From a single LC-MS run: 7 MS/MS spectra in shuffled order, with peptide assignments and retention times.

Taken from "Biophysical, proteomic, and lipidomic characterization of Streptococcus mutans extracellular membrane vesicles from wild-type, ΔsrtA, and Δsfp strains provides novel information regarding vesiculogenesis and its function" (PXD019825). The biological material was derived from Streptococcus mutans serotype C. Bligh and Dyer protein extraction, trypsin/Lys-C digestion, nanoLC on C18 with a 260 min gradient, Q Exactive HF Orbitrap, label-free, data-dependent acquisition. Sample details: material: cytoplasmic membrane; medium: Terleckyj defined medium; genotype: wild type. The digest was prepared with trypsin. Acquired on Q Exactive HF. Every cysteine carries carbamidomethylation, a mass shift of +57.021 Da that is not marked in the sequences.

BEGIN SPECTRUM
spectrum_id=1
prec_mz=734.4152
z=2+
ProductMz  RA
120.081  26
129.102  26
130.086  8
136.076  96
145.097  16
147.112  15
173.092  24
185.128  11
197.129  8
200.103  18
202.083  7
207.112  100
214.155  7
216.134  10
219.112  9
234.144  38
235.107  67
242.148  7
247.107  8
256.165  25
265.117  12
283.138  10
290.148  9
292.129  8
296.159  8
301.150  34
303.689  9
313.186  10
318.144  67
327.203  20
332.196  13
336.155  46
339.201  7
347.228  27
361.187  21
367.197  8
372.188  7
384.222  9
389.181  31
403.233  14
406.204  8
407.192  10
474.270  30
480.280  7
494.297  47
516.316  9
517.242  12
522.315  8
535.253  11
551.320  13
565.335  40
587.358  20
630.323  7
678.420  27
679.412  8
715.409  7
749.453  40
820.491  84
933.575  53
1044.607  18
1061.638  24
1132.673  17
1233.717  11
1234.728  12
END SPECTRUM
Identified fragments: y1 +K 147.11 | y2 +S 234.14 | y3 +L 347.23 | y4 +F 494.30 | y5 +A 565.34 | y6 +L 678.42 | y7 +A 749.45 | y8 +A 820.49 | y9 +I 933.58 | y10 +Q 1061.64 | y11 +A 1132.67 | y12 +T 1233.72 | b2 +AY 235.11 | b3 +T 336.16 | b4 +A 407.19 | b5 +Q 535.25 | y1-H2O 129.10 | y1-NH3 130.09 | y2-H2O 216.13 | y10-NH3 1044.61 | y10-H2O++ 522.32 | b3-H2O 318.14 | b4-H2O 389.18 | b5-H2O 517.24 | b6-H2O 630.32 | a2 207.11 | internal TA-CO 145.10 | internal TA 173.09 | internal IA 185.13 | internal AQ 200.10 | internal QI-CO 214.16 | internal AF 219.11 | internal QI 242.15 | internal YT-H2O 247.11 | internal IAA 256.17 | internal YT 265.12 | internal TAQ-H2O 283.14 | internal TAQ 301.15 | internal AQI 313.19 | internal AALA 327.20 | internal LAF 332.20 | internal AQIA 384.22 | internal ALAF 403.23 | immonium F 120.08 | immonium Y 136.08 | y12 isotope 1234.73
Peptide: AYTAQIAALAFLSK
Certainty: very high, 99%
Runners-up: none
tR = 101.0 min

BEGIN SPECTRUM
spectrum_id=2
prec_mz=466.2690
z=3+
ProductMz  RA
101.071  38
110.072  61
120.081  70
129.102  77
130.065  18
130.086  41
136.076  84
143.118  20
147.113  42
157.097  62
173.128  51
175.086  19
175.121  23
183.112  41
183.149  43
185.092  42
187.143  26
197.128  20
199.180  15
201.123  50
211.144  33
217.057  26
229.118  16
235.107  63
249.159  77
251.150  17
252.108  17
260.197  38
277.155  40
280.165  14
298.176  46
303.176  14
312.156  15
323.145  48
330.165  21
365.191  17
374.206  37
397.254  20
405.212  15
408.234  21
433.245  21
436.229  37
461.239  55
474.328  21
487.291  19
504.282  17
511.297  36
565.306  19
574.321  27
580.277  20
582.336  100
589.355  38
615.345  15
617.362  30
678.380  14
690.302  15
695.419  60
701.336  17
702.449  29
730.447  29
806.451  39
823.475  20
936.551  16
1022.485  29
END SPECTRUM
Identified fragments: y1 +K 147.11 | y2 +I 260.20 | y3 +H 397.25 | y4 +N 511.30 | y5 +A 582.34 | y6 +I 695.42 | y7 +Q 823.48 | b2 +SP 185.09 | b3 +I 298.18 | b4 +Y 461.24 | b5 +L 574.32 | y1-H2O 129.10 | y1-NH3 130.09 | y5-NH3 565.31 | y7-NH3 806.45 | b3-H2O 280.17 | a2 157.10 | a4 433.25 | internal ANH 323.15 | internal NHI 365.19 | internal PIY 374.21 | internal YLQ 405.21 | internal IANH 436.23 | internal PIYL 487.29 | internal PIYLQ 615.35 | immonium Q 101.07 | immonium H 110.07 | immonium Y 136.08
Peptide: SPIYLQIANHIK
Certainty: very high, 99%
Runners-up: none
tR = 62.4 min

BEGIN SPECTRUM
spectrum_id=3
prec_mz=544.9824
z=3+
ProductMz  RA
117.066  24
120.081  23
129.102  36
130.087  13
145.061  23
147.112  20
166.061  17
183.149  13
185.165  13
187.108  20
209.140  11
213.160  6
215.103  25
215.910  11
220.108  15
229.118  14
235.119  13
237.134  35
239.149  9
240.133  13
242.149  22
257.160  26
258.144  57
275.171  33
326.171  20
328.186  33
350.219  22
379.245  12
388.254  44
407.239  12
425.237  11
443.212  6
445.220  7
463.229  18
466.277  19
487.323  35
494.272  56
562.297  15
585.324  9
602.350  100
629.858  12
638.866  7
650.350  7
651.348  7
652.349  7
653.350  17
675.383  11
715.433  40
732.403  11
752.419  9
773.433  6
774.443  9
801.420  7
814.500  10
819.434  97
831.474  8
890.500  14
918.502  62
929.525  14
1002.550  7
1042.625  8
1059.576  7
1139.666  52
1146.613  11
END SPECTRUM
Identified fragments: y1 +K 147.11 | y2 +Q 275.17 | y3 +L 388.25 | y4 +V 487.32 | y5 +D 602.35 | y6 +I 715.43 | y7 +V 814.50 | y8 +D 929.53 | y10 +PL 1139.67 | y11++ +H 638.87 | b2 +SG 145.06 | b3 +L 258.14 | b5 +VH 494.27 | b8 +PLD 819.43 | b9 +V 918.50 | b11 +ID 1146.61 | y1-H2O 129.10 | y1-NH3 130.09 | y2-H2O 257.16 | y5-NH3 585.32 | y11-H2O++ 629.86 | b3-H2O 240.13 | b8-H2O 801.42 | a2 117.07 | a5 466.28 | internal LV-CO 185.17 | internal DV-CO 187.11 | internal VH-CO 209.14 | internal LV 213.16 | internal DV 215.10 | internal LD 229.12 | internal HP 235.12 | internal VH 237.13 | internal LQ 242.15 | internal PLD 326.17 | internal LDV 328.19 | internal LVH 350.22 | internal GLVH 407.24 | internal PLDV 425.24 | internal DVID 443.21 | internal HPLD 463.23 | internal PLDVID 653.35
Peptide: SGLVHPLDVIDVLQK
Certainty: very high, 99%
Runners-up: none
tR = 89.8 min

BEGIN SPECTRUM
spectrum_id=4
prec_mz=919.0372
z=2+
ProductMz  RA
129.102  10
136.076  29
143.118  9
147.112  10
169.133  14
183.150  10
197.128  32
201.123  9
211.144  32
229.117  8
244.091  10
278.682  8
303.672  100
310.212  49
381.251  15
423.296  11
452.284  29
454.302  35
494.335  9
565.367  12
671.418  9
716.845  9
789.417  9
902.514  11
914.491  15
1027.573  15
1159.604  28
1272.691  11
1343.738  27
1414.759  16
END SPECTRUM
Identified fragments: y1 +K 147.11 | y8 902.51 | y10 +EQ 1159.60 | y11 +L 1272.69 | y12 +A 1343.74 | y13 +A 1414.76 | b2 +LP 211.14 | b3 +V 310.21 | b4 +L 423.30 | b5 +A 494.34 | b6 +A 565.37 | y1-H2O 129.10 | a2 183.15 | internal PVLA 381.25 | internal PVLAA 452.28
Peptide: LPVLAALEQLTVDDLVK
Certainty: very high, 99%
Runners-up: none
tR = 141.8 min

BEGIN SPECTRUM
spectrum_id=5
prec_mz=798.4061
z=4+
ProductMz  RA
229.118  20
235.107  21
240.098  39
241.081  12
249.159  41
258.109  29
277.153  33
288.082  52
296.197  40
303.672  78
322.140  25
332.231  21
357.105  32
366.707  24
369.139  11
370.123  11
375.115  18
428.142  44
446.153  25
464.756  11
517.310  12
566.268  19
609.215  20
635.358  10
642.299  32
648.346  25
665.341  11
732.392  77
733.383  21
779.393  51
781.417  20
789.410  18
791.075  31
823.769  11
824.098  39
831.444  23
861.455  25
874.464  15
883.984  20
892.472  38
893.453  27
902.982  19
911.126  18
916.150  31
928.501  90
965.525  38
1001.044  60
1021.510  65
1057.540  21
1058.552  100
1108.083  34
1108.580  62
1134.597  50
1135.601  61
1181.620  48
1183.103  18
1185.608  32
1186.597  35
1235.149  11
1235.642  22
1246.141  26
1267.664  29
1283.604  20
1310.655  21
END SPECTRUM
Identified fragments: y6 732.39 | y7 +V 831.44 | y8 +P 928.50 | y8++ 464.76 | y9 +E 1057.54 | y11 +PI 1267.66 | y15++ 883.98 | y16++ +Y 965.53 | y17++ +A 1001.04 | y18++ +D 1058.55 | y19++ +V 1108.08 | y20++ +F 1181.62 | y21++ +E 1246.14 | y22++ +E 1310.66 | b3-H2O 296.20 | y19++ isotope 1108.58
Peptide: LTVEQEEFVDAYTNRKPIEPVNQAMLR
Certainty: high, 90%
Runners-up: none
tR = 81.7 min

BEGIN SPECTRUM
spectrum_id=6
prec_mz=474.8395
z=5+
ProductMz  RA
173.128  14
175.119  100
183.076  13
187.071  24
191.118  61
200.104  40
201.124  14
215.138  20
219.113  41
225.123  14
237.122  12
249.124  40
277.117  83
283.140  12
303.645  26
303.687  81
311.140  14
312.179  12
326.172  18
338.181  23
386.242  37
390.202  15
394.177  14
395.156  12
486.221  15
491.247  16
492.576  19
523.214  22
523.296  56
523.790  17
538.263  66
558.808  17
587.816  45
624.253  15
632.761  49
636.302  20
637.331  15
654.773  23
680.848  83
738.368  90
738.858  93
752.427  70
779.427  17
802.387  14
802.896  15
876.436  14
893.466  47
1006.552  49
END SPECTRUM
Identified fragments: y1 +R 175.12 | y2 +H 312.18 | y6 752.43 | y8++ +HR 523.30 | y9++ +E 587.82 | y11++ +GE 680.85 | y12++ +D 738.37 | y12+++ 492.58 | y14++ +GA 802.39 | b2 +FE 277.12 | b3 +L 390.20 | b4 +T 491.25 | b5-H2O 636.30 | a2 249.12 | internal AD 187.07 | internal LT 215.14 | y14++ isotope 802.90
Peptide: FELTYIGADGEEHRPVMIHR
Certainty: very high, 99%
Runners-up: none
tR = 59.6 min

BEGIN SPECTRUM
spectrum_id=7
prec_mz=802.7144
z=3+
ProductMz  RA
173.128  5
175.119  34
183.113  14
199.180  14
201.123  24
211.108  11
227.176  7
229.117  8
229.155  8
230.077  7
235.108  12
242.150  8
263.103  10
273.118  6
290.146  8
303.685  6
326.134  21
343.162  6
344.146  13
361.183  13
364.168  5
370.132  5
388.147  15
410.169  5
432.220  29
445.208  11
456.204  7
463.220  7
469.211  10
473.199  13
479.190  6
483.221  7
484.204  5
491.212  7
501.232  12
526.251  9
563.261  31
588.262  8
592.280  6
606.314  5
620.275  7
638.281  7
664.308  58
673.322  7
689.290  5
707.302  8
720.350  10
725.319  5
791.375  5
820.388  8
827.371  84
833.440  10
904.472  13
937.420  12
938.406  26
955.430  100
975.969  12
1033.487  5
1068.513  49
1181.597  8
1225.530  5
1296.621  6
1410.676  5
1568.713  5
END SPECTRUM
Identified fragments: y1 +R 175.12 | y2 +D 290.15 | y3 +A 361.18 | y4 +A 432.22 | y5 +M 563.26 | y6 +T 664.31 | y7 +Y 827.37 | y8 +Q 955.43 | y9 +I 1068.51 | y10 +L 1181.60 | y11 +D 1296.62 | y12 +N 1410.68 | b2 +EV 229.12 | b3 +D 344.15 | b4 +F 491.21 | b5 +F 638.28 | b6 +S 725.32 | b11 1225.53 | y2-NH3 273.12 | y8-H2O 937.42 | y8-NH3 938.41 | y8-H2O++ 469.21 | y9-NH3++ 526.25 | b2-H2O 211.11 | b3-H2O 326.13 | b4-H2O 473.20 | b5-H2O 620.28 | b6-H2O 707.30 | b7-H2O 820.39 | a2 201.12 | a4 463.22 | internal LI-CO 199.18 | internal LI 227.18 | internal ND 230.08 | internal FS 235.11 | internal IQ 242.15 | internal DF 263.10 | internal NDL 343.16 | internal GTND 388.15 | internal DFF 410.17
Peptide: EVDFFSIGTNDLIQYTMAADR
Certainty: very high, 99%
Runners-up: none
tR = 140.7 min